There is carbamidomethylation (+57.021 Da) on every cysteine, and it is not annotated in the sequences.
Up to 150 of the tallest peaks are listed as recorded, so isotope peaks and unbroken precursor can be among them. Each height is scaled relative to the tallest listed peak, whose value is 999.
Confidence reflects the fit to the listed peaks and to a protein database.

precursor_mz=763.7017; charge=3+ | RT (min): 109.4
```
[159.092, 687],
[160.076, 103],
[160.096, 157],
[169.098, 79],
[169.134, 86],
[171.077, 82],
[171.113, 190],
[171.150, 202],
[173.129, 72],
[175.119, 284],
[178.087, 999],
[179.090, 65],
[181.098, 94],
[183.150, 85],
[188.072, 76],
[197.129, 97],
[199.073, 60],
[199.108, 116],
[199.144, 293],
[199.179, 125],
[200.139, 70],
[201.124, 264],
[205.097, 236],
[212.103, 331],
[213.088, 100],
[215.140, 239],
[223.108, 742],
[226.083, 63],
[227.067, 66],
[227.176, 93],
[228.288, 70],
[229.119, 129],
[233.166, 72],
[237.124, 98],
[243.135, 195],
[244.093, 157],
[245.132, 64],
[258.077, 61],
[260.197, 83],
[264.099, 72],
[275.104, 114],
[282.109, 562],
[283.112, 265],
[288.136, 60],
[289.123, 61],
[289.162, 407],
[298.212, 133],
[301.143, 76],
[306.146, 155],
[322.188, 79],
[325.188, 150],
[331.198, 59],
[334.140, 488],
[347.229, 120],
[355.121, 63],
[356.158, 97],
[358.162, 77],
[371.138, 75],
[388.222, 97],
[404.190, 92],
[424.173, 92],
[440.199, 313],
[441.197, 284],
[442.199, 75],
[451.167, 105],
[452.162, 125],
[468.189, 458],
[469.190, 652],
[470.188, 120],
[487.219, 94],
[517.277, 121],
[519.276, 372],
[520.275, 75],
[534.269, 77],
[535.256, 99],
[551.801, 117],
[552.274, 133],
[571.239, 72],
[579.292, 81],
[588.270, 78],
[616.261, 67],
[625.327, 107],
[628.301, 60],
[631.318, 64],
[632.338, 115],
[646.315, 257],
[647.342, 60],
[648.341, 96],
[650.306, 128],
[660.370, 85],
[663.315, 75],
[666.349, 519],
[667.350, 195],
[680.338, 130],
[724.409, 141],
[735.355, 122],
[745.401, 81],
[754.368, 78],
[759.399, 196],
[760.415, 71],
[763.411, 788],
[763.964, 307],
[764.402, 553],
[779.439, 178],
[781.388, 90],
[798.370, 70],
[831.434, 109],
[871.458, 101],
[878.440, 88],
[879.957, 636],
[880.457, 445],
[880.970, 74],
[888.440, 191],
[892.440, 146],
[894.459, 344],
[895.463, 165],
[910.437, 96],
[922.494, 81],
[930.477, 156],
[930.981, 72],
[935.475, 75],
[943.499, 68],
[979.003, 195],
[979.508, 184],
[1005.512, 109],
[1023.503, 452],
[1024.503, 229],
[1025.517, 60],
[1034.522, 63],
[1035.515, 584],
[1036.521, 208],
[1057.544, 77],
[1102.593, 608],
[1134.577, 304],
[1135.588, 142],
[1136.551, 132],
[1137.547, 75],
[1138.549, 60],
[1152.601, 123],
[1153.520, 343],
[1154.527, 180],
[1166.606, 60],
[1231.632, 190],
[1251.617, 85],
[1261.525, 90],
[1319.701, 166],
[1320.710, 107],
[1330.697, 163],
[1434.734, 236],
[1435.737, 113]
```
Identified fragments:
  666.349 y6
  1023.503 y9
  519.276 y5
  894.459 y8
  1153.520 b11
  1024.503 y9 M+1
  667.350 y6 M+1
  1154.527 b11 M+1
  779.439 y7
  895.463 y8 M+1
  552.274 b6
  680.338 b7
  347.229 y3
  535.256 b6-NH3
  356.158 b4
  910.437 b9
  648.341 y6-H2O
  781.388 b8
  1251.617 y11
  260.197 y2
  534.269 b6-H2O
  663.315 b7-NH3
  520.275 y5 M+1
ID: GPNSPVQTEQDIEDIFGDSLK
Conf.: 0.99
Other possibilities: none
Chemical formula: C98H153N25O38
Mass error: +1.1 ppm
Matched intensity: 16%
Bond coverage: 14 of 20
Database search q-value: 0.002
Protein match: Egg-specific protein (693022, Q17219)
Location: 139-159
Species: Bombyx mori
Neutral mass: 2288.083 Da
Order not fixed by the main ion series: G1-S4, P5-V6, G17-D18, L20-K21

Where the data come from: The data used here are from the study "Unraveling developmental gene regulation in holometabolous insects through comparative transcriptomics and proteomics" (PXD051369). The origin of the sample is Bombyx mori. The sample: material: whole animal; time: egg, freshly laid (white); stage: egg. The peptides come from proteins digested with trypsin. Precursors were fragmented using HCD; instrument: Orbitrap Exploris 480.